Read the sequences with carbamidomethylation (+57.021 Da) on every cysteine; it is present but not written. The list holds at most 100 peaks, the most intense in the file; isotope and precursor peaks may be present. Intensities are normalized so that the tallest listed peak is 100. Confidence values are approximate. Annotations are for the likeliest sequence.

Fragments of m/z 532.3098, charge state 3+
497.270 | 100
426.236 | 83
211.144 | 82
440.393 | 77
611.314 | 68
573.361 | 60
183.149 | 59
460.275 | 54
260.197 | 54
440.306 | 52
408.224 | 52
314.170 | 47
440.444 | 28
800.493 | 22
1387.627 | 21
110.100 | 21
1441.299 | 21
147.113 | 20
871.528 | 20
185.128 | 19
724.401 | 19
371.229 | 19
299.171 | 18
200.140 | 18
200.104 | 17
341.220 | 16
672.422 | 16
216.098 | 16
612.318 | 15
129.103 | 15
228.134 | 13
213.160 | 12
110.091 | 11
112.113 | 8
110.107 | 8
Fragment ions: 147.113 y1, 260.197 y2, 460.275 y4, 573.361 y5, 672.422 y6, 800.493 y7, 871.528 y8, 211.144 b2, 426.236 b4, 497.270 b5, 611.314 b6, 724.401 b7, 129.103 y1-H2O, 371.229 y3-H2O, 408.224 b4-H2O, 112.113 a1, 183.149 a2, 185.128 int. IA, 200.104 int. QA, 200.140 int. NI-CO, 213.160 int. VL, 216.098 int. SQ, 228.134 int. NI, 299.171 int. ANI, 314.170 int. LAE, 341.220 int. QVL, 612.318 b6 isotope
Rank 1: (+26)-LASQANIAQVLAELK
Conf.: very likely, 90%
Calculated mass: 1593.9090 Da; Precursor mass error: -0.9 ppm; Backbone bonds with an ion: 11 of 14; Order not fixed by the main ion series: L1-A2, S3-Q4, A12-E13

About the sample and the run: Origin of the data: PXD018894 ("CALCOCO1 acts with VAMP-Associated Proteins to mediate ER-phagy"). Sample from Homo sapiens. Proteins were digested with trypsin. Fragmentation: HCD; instrument: Q Exactive.